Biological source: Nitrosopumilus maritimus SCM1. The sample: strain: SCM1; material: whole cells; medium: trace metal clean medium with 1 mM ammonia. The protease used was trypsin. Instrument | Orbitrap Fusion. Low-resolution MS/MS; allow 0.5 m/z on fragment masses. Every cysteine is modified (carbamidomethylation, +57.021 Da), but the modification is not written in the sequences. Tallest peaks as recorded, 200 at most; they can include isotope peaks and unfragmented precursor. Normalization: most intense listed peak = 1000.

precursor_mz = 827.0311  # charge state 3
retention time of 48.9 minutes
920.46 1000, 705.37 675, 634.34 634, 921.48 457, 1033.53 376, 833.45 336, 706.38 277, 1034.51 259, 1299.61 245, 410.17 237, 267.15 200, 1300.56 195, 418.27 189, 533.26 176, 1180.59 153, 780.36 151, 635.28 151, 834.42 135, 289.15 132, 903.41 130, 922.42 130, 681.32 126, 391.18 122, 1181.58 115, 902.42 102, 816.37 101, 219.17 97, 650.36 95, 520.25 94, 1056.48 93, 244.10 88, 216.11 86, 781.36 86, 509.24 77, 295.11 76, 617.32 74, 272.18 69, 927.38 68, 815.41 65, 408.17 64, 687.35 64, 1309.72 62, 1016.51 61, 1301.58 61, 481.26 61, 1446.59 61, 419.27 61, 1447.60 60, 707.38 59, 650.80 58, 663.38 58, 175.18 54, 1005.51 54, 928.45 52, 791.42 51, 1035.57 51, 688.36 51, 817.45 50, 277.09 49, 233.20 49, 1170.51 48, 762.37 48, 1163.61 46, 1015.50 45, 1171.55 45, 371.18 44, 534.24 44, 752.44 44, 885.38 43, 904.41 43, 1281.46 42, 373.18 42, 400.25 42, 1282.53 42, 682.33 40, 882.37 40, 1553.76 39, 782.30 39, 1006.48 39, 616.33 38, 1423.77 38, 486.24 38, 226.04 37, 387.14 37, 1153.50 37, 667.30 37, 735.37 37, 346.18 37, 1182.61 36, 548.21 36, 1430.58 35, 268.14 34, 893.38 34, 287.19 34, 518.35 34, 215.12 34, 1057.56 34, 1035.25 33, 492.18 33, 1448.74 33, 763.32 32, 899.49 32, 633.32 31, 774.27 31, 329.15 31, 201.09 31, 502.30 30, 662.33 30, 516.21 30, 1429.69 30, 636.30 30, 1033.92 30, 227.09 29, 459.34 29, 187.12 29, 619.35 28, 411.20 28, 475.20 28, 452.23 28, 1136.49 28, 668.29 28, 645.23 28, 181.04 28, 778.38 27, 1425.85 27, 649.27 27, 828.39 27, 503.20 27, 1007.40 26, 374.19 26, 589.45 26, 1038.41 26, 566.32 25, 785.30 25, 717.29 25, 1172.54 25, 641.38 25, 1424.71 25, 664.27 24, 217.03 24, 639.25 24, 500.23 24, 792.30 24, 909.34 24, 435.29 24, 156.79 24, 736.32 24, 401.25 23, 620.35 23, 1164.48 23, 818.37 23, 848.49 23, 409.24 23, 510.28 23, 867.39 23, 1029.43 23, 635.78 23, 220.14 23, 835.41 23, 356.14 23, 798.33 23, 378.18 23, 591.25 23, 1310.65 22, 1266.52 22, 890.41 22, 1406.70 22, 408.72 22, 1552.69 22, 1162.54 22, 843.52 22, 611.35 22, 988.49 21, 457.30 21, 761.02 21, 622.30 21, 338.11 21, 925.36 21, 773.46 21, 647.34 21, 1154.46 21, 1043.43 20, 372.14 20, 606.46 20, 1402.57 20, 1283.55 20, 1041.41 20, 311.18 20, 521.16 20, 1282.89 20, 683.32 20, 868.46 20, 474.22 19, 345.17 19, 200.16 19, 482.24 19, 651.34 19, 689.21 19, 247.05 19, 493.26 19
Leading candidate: YMDVGDVFENEFLSQATDENR, secure, 99%
Chemical formula: C106H155N27O40S
Error: +2.8 ppm
Intensity explained: 59%
Backbone bonds with an ion: 19 of 20
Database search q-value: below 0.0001
Protein: A-type ATP synthase subunit B (atpB, A9A2Q9)
Order taken from the database: Y1-M2
Peak identities:
y1: 175.18
a2 or y4²⁺: 267.15
y2: 289.15
b2: 295.11
y3-H2O: 400.25
b3: 410.17
b3+i: 411.20
y3: 418.27
y3+i: 419.27
b4: 509.24
b4+i: 510.28
y4: 533.26
y4+i: 534.24
b5: 566.32
y5: 634.34
y5+i: 635.28
b11²⁺: 650.36
b6: 681.32
b6+i: 682.33
y6: 705.37
y6+i: 706.38
b7-H2O: 762.37
b7: 780.36
b7+i: 781.36
y7-NH3: 816.37
y7-NH3+i: 817.45
y7: 833.45
y7+i: 834.42
y8-H2O: 902.42
y8-NH3: 903.41
y8-NH3+i: 904.41
y8: 920.46
y8+i: 921.48
b8: 927.38
b8+i: 928.45
y9: 1033.53
b9: 1056.48
b9+i: 1057.56
b10: 1170.51
b10+i: 1171.55
y10: 1180.59
y10+i: 1181.58
b11: 1299.61
b11+i: 1300.56
y11: 1309.72
y11+i: 1310.65
y12: 1423.77
y12+i: 1424.71
b12: 1446.59
b12+i: 1447.60
y13: 1552.69